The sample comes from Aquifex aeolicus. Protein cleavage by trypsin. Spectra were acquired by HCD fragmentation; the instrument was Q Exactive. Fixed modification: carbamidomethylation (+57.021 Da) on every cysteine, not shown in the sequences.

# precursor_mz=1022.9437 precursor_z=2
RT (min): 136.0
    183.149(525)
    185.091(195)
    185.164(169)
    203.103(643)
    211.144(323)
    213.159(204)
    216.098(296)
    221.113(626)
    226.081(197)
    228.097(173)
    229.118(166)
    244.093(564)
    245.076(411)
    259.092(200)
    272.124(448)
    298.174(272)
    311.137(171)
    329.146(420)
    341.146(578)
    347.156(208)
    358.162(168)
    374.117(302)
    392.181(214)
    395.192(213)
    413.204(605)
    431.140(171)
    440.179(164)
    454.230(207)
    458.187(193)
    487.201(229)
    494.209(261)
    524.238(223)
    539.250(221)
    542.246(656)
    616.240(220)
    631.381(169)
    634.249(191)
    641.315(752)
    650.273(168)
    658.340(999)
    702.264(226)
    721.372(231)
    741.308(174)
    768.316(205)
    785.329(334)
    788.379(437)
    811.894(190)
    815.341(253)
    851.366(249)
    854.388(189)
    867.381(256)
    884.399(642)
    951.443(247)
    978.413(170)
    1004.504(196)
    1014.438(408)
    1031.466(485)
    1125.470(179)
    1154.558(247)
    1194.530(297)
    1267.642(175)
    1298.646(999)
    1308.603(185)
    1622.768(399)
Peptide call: NEPISDEVFYLDEEGSTT
Chance of being right: 99%
Molecular formula: C88H129N19O37 | Calculated mass: 2043.8797 Da | Precursor error: -3.3 ppm | Explained intensity: 47% | Taxon: Aquifex aeolicus | Precursor neutral mass: 2043.873 Da | Specificity: one end was not made by the enzyme | Residues the ladder does not order: N1-E2, S5-E7, L11-E13, E14-S16
Annotation: 203.103 = y2-H2O, 216.098 = a2, 221.113 = y2, 226.081 = b2-H2O, 244.093 = b2, 298.174 = PIS internal, 341.146 = b3, 347.156 = y4-H2O, 358.162 = LDE internal, 374.117 = DEE internal, 392.181 = YLD internal, 413.204 = PISD internal, 431.140 = DEEG internal, 454.230 = b4, 487.201 = LDEE internal, 494.209 = y5, 524.238 = b5-NH3, 539.250 = EVFY internal, 542.246 = PISDE internal, 641.315 = PISDEV internal, 785.329 = b7, 851.366 = y8, 867.381 = b8-NH3, 884.399 = b8, 1031.466 = b9, 1194.530 = b10